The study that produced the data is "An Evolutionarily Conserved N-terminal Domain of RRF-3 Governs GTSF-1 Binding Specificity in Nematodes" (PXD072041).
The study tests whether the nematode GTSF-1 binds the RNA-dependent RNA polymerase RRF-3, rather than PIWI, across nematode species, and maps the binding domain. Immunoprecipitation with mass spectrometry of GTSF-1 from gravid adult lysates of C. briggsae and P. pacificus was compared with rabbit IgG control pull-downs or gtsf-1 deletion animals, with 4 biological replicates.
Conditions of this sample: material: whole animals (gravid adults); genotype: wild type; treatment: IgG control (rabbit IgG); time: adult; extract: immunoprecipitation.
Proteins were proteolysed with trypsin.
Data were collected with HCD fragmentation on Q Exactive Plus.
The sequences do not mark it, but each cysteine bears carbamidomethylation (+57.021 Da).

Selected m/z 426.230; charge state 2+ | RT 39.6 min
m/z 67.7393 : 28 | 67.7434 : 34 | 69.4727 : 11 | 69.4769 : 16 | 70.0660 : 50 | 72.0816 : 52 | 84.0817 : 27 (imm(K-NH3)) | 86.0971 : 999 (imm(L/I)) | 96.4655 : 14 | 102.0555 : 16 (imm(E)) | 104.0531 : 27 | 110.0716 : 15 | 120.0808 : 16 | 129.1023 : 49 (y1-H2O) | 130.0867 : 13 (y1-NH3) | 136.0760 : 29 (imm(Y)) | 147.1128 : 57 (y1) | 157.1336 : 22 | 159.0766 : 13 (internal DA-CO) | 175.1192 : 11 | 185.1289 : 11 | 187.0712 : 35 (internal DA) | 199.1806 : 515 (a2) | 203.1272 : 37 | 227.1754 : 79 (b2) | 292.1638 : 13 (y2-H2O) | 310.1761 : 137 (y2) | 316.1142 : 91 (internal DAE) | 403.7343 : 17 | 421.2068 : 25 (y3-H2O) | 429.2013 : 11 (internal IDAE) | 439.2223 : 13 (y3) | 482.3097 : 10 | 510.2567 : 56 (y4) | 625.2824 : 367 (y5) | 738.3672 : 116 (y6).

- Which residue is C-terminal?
  K (lysine).

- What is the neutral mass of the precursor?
  Multiplying (m/z − 1.00728) by 2 gives a neutral mass of 850.445 Da.

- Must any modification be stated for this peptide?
  No modifications to list.

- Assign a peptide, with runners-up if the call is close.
  LIDAEYK
Confidence in the match: almost certain, 99%

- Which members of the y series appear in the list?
  y1, y2, y3, y4, y5 and y6.

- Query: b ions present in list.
  b2.

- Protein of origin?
  Short/branched chain specific acyl-CoA dehydrogenase, mitochondrial (WBGene00111958, A0A2A6BET4, Pristionchus pacificus), residues 414 to 420.